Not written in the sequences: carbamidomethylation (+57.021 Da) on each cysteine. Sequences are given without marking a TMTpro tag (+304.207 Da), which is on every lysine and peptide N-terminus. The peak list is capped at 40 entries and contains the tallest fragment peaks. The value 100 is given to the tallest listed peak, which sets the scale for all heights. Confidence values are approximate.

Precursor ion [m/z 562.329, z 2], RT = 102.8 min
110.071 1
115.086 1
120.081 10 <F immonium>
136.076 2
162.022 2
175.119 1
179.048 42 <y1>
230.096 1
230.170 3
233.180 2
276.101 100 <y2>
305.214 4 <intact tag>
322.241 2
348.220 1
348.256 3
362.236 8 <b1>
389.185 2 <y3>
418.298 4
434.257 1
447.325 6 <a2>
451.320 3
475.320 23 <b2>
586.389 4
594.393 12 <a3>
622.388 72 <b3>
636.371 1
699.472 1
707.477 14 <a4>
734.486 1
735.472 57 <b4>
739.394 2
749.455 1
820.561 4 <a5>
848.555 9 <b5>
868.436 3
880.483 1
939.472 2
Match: GLFLLPC
Assignment confidence: 50%
Other candidates: GIFILPC (50%)

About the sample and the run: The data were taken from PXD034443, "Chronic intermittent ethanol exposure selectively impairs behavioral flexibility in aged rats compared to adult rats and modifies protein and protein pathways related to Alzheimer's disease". The specimen is from Rattus norvegicus. Conditions of this sample: material: hippocampus; time: aged (70 weeks old at start); tmt mix: ethanol gavage and water gavage rats; fraction: 19. Protease for the digest: trypsin. Mass spectrometer used: Q Exactive HF.